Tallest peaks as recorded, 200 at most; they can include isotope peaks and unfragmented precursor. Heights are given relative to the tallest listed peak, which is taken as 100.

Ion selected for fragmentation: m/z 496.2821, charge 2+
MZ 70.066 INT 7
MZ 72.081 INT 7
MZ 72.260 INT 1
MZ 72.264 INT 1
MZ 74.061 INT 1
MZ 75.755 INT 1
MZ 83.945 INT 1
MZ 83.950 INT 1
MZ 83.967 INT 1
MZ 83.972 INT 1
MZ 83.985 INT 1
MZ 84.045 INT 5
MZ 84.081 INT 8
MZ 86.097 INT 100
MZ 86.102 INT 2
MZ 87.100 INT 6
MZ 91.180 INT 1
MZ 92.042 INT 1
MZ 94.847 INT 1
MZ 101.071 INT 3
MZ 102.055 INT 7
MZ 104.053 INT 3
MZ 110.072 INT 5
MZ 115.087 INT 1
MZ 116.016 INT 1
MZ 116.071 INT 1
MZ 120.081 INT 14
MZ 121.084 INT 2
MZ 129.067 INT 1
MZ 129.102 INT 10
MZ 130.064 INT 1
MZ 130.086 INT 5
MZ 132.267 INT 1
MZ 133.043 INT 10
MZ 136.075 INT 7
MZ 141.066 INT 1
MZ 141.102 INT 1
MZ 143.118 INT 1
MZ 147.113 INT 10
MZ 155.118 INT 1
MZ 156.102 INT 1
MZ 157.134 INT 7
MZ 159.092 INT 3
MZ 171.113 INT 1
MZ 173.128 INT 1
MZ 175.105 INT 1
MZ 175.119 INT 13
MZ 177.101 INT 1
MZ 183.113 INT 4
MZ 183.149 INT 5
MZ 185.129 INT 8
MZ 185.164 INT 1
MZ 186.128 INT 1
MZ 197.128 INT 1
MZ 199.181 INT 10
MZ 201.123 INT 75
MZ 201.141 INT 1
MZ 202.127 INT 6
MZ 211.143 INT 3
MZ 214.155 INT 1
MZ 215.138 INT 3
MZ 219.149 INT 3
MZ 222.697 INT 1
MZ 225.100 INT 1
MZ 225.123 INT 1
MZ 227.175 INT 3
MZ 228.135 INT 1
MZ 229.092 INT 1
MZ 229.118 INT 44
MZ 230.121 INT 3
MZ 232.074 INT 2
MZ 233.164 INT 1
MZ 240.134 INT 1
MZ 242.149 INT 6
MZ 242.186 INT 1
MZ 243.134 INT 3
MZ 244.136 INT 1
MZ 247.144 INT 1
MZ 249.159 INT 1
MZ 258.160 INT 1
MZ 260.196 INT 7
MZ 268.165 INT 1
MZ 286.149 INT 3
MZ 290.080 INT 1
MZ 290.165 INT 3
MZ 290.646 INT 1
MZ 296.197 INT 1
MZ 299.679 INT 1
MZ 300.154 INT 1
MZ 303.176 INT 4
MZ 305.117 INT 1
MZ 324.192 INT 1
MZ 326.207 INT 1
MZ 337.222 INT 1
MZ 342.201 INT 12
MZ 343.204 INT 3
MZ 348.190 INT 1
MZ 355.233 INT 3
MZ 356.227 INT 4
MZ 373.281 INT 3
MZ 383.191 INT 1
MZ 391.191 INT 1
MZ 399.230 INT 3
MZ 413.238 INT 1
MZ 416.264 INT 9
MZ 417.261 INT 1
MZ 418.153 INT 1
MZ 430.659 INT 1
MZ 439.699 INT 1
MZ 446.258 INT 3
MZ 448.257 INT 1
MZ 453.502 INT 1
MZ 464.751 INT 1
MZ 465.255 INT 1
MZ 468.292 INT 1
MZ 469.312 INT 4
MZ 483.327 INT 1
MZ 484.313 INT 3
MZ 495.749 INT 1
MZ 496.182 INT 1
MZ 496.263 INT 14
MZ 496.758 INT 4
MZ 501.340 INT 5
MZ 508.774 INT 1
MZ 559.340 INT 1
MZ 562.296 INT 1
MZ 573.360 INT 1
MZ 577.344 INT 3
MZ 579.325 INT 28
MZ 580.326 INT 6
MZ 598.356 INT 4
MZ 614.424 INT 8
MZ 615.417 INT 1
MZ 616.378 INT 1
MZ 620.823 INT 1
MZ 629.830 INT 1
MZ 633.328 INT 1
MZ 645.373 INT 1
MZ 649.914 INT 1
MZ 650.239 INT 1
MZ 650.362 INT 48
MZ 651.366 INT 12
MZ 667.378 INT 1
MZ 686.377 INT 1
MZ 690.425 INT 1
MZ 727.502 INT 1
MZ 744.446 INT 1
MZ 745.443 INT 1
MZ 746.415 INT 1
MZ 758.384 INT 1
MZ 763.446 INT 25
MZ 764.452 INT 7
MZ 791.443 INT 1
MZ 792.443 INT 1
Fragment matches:
- 175.119: y1 +R
- 303.176: y2 +Q
- 416.264: y3 +L
- 579.325: y4 +Y
- 290.165: y4^2+
- 650.362: y5 +A
- 763.446: y6 +L
- 229.118: b2 +DL
- 342.201: b3 +L
- 413.238: b4 +A
- 286.149: y2-NH3
- 399.230: y3-NH3
- 562.296: y4-NH3
- 633.328: y5-NH3
- 746.415: y6-NH3
- 324.192: b3-H2O
- 201.123: a2
- 157.134: internal LA-CO
- 185.129: internal LA
- 199.181: internal LL-CO
- 214.155: internal LQ-CO
- 227.175: internal LL
- 242.149: internal LQ
- 348.190: internal LAY
- 84.045: imm Q-NH3
- 86.097: imm L/I
- 101.071: imm Q
- 136.075: imm Y
- 87.100: imm L/I 13C
- 202.127: a2 13C
- 230.121: b2 13C
- 343.204: b3 13C
- 580.326: y4 13C
- 651.366: y5 13C
- 764.452: y6 13C
Peptide: DLLAYLQR, probability 99%
PTMs: none | Precursor mass error: -0.2 ppm | Matched intensity: 64% | Cleavages seen: 6 of 7 | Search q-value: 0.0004 | Protein: Catenin alpha (PSYICH_LOCUS4580, A0A9P0CQ67)

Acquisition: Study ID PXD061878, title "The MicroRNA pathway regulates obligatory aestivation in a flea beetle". The sample under study is from Psylliodes chrysocephalus. Conditions of this sample: material: whole body, adult females (pool of 4). Peptides were generated by digestion with trypsin. The spectra come from Q Exactive, and fragmentation was by HCD.